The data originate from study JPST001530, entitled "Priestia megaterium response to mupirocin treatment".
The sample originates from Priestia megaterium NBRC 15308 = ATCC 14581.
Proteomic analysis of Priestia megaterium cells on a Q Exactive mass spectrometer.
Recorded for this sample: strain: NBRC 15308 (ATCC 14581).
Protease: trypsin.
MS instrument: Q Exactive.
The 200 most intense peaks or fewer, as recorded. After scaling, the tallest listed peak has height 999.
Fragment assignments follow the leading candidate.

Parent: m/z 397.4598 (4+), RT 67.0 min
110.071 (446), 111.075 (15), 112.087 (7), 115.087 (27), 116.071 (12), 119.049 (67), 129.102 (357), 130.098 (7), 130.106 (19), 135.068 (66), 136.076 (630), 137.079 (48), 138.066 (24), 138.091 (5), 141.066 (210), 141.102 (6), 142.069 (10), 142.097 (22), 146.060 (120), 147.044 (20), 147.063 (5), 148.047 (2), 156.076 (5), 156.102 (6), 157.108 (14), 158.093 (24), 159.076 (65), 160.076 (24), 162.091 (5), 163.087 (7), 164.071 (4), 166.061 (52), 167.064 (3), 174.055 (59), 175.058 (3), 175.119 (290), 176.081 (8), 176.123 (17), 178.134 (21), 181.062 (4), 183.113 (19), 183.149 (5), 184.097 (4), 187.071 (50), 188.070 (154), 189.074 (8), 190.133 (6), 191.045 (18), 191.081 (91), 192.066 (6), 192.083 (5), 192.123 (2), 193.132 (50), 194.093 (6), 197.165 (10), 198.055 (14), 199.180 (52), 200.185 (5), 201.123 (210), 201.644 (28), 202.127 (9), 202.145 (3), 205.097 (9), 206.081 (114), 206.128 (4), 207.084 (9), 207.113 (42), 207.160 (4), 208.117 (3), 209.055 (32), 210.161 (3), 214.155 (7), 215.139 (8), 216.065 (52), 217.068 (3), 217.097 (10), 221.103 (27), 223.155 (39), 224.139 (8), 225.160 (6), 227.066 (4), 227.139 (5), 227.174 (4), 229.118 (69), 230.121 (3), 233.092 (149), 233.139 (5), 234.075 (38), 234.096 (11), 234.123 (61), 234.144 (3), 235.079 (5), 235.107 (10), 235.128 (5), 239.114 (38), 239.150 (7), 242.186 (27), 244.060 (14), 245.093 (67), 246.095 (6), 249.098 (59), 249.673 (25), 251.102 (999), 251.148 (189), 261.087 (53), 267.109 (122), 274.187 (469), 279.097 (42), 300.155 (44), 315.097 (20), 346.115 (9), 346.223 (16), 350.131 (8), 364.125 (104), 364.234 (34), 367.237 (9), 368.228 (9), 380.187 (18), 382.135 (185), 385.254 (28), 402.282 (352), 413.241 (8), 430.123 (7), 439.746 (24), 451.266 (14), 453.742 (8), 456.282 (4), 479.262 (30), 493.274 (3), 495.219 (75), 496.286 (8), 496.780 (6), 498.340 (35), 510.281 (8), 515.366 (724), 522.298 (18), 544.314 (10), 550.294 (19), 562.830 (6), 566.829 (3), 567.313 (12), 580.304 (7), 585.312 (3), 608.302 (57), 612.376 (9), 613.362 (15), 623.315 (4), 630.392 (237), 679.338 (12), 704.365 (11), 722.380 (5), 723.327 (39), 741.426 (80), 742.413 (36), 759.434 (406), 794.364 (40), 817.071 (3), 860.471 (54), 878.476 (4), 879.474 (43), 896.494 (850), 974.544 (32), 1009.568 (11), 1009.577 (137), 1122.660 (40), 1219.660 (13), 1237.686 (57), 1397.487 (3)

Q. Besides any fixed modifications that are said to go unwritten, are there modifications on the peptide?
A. No modifications to list.

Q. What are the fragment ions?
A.
H immonium 110.071
H immonium isotope 111.075
R-NH3 immonium 112.087
Y immonium 136.076
Y immonium isotope 137.079
y1-H2O 157.108
y1-NH3 158.093
internal-AD-CO 159.076
y1 175.119
y1 isotope 176.123
internal-AD 187.071
y3-NH3²⁺ 193.132
internal-LL-CO 199.180
internal-LL-CO isotope 200.185
internal-DL-CO 201.123
y3²⁺ 201.644
internal-DL-CO isotope 202.127
y3²⁺ isotope 202.145
internal-YA-CO 207.113
internal-YA-CO isotope 208.117
internal-LH-CO 223.155
internal-LL 227.174
internal-DL 229.118
internal-DL isotope 230.121
internal-YA 235.107
internal-HE-CO 239.114
internal-LK 242.186
internal-HE-H2O 249.098
y4-NH3²⁺ 249.673
a2 251.102
internal-LH 251.148
b2-H2O 261.087
internal-HE 267.109
y2 274.187
b2 279.097
internal-ADL 300.155
b3 350.131
internal-HED-H2O 364.125
internal-LLH 364.234
internal-HED 382.135
y3-NH3 385.254
y3 402.282
internal-ADLL 413.241
y7-H2O²⁺ 439.746
internal-DLKV 456.282
internal-DLLH 479.262
internal-LLHE 493.274
internal-LHED 495.219
y8-H2O²⁺ 496.286
y8-NH3²⁺ 496.780
y4-NH3 498.340
y4 515.366
y5-H2O 612.376
y5-NH3 613.362
y5 630.392
y6-H2O 741.426
y6-NH3 742.413
y6 759.434
y7-H2O 878.476
y7-NH3 879.474
y7 896.494
y8 1009.577
y9 1122.660
y10 1237.686

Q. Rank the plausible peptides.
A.
  DYADLLHEDLKVR [99%]

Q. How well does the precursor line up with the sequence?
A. The error is 0.0 ppm relative to the theoretical m/z of 397.4598.

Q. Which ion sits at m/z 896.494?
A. That peak, m/z 896.494, is y7: the last 7 residues (HEDLKVR), charge 1+.

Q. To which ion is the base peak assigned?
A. Assignment for m/z 251.102: a2, i.e. the first 2 residues (DY), charge 1+, minus CO.

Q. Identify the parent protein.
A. Small ribosomal subunit protein uS3 (rpsC, A0A0B6AS60), residues 27 to 39.